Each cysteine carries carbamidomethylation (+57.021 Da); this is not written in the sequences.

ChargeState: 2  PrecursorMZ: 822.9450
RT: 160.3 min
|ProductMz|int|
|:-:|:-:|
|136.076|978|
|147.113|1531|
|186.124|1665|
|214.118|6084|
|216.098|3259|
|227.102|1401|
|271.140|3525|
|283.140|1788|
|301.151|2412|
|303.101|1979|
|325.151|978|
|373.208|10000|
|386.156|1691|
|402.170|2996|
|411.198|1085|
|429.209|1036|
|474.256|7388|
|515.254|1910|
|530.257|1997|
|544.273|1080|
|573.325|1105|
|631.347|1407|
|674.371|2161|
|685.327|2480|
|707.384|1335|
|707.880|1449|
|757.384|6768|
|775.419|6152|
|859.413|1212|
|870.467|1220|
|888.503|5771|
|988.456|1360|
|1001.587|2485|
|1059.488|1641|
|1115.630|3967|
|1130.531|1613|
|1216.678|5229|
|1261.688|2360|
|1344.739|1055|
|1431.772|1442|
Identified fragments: y1 = 147.113; y3 = 373.208; y4 = 474.256; y5 = 573.325; y6 = 674.371; y7 = 775.419; y8 = 888.503; y9 = 1001.587; y10 = 1115.630; y11 = 1216.678; y12 = 1344.739; y13 = 1431.772; b2 = 214.118; b3 = 301.151; b4 = 429.209; b5 = 530.257; b7 = 757.384; b8 = 870.467; y13-H2O^2 = 707.384; y13-NH3^2 = 707.880; b3-H2O = 283.140; b4-H2O = 411.198; a2 = 186.124; internal-SQ = 216.098; internal-PE = 227.102
Best candidate: [Carbamyl]-GISQTNLITTVTPEK
Match probability: 0.99
Modified residues: carbamylation on the N-terminus | Monoisotopic mass: 1643.8730 Da | Precursor error: +1.5 ppm | Explained intensity: 75% | Bond coverage: 12 of 14 | Protein match: Band 4.1-like protein 3 (EPB41L3, Q9Y2J2) | Organism: Homo sapiens | Neutral mass: 1643.875 Da

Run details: organism=Homo sapiens. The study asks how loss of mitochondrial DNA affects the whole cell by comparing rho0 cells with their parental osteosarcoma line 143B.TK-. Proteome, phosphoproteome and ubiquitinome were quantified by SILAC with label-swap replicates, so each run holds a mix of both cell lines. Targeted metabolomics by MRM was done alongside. The sample: material: cells; strain: 143B.TK- and its rho0 derivative (mixed); method: SILAC labelling, Q Exactive; silac mix: rho0 cells versus parental 143B.TK- cells. The protease here was trypsin. MS/MS fragmentation: HCD.